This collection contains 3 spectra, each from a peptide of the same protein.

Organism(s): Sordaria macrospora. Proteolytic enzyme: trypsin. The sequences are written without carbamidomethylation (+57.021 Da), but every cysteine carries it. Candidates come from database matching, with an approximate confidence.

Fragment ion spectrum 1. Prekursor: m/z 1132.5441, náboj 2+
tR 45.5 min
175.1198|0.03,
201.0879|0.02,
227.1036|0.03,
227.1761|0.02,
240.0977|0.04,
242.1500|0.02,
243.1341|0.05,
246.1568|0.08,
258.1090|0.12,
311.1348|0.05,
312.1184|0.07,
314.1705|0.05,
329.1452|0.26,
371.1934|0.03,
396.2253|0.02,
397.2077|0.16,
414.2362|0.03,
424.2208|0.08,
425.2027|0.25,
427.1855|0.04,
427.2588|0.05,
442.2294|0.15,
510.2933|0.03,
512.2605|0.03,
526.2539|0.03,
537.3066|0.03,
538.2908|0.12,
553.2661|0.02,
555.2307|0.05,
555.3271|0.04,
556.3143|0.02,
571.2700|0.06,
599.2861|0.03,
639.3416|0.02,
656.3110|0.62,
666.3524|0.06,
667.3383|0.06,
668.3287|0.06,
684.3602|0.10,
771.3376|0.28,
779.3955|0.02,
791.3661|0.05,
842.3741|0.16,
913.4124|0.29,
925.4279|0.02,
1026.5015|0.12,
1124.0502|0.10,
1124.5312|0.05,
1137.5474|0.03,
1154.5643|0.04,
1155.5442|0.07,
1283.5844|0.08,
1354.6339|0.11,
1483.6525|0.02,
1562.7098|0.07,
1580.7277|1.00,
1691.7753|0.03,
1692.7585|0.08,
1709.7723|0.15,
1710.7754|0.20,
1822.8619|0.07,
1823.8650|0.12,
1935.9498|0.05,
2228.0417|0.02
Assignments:
175.1198,y1
246.1568,y2
512.2605,y4
599.2861,y5
656.3110,y6
771.3376,y7
842.3741,y8
913.4124,y9
1026.5015,y10
1154.5643,y11
1283.5844,y12
1354.6339,y13
1483.6525,y14
1580.7277,y15
1709.7723,y16
1822.8619,y17
1935.9498,y18
258.1090,b2
329.1452,b3
442.2294,b4
684.3602,b6
1137.5474,y11-NH3
1562.7098,y15-H2O
1691.7753,y16-H2O
1692.7585,y16-NH3
240.0977,b2-H2O
311.1348,b3-H2O
312.1184,b3-NH3
424.2208,b4-H2O
425.2027,b4-NH3
537.3066,b5-H2O
538.2908,b5-NH3
666.3524,b6-H2O
667.3383,b6-NH3
414.2362,a4
1124.0502,prec-NH3(2+)
201.0879,internal-EA
227.1036,internal-EP
227.1761,internal-LL
242.1500,internal-QI
243.1341,internal-LE
314.1705,internal-EAL
371.1934,internal-EQI
427.1855,internal-EPEA
668.3287,internal-PEAEQI
1710.7754,y16 iso1
1823.8650,y17 iso1
Interpretation: QEALLEPEAEQIAAN(deam)GSHEAR
Confidence: 0.99

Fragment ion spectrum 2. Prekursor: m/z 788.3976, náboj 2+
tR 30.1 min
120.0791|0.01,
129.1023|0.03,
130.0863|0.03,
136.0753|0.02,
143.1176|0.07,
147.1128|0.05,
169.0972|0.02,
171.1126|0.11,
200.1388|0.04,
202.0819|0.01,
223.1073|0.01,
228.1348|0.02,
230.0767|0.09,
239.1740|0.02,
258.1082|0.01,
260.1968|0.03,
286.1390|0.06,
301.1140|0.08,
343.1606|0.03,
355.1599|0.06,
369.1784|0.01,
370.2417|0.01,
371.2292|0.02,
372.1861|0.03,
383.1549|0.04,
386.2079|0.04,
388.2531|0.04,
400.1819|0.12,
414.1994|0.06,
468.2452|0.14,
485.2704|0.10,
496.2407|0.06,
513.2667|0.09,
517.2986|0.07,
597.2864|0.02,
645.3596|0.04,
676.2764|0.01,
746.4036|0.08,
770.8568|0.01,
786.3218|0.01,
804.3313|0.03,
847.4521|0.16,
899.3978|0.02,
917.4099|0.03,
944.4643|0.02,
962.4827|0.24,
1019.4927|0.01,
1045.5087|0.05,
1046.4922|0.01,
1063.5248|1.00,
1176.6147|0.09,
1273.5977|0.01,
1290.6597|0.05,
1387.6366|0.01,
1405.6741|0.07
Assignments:
147.1128,y1
260.1968,y2
388.2531,y3
517.2986,y4
645.3596,y5
746.4036,y6
847.4521,y7
962.4827,y8
1063.5248,y9
1176.6147,y10
1290.6597,y11
1405.6741,y12
171.1126,b2
286.1390,b3
400.1819,b4
513.2667,b5
129.1023,y1-H2O
130.0863,y1-NH3
370.2417,y3-H2O
371.2292,y3-NH3
944.4643,y8-H2O
1045.5087,y9-H2O
1046.4922,y9-NH3
383.1549,b4-NH3
496.2407,b5-NH3
597.2864,b6-NH3
143.1176,a2
372.1861,a4
485.2704,a5
200.1388,internal-NI-CO
202.0819,internal-DN-CO
228.1348,internal-NI
230.0767,internal-DN
258.1082,internal-QE
301.1140,internal-ADN
343.1606,internal-DNI
414.1994,internal-ADNI
Interpretation: VADNITDTTQEQIK
Confidence: 0.99

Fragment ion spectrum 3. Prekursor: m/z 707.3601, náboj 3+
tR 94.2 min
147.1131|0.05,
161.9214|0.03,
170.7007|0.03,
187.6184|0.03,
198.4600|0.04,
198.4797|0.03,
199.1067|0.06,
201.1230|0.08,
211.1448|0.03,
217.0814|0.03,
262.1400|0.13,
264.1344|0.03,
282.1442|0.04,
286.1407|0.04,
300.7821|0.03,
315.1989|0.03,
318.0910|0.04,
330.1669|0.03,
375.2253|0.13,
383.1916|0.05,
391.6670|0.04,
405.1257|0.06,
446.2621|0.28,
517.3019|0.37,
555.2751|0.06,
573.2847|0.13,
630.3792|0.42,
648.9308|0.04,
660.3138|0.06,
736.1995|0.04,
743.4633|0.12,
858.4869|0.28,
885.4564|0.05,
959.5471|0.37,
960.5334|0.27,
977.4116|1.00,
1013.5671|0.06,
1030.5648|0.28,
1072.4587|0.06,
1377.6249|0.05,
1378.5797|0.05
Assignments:
147.1131,y1
262.1400,y2
375.2253,y3
446.2621,y4
517.3019,y5
630.3792,y6
743.4633,y7
858.4869,y8
959.5471,y9
1030.5648,y10
199.1067,b2
573.2847,b6
660.3138,b7
977.4116,b10
1377.6249,b14
1013.5671,y10-NH3
282.1442,b3-H2O
383.1916,b4-H2O
555.2751,b6-H2O
1072.4587,b11-H2O
217.0814,internal-TD
318.0910,internal-SDD
330.1669,internal-TDI
405.1257,internal-SSDD
Interpretation: PTTTTASSDDLATDILAALDK
Confidence: 0.99

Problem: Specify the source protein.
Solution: Phenylalanine--tRNA ligase alpha subunit (SMACR_09396, A0A8S8ZH54).

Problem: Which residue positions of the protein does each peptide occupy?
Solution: PTTTTASSDDLATDILAALDK (4-24), QEALLEPEAEQIAANGSHEAR (64-84), VADNITDTTQEQIK (135-148).

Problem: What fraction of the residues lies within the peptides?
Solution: The covered part amounts to 56 of 520 residues (11%).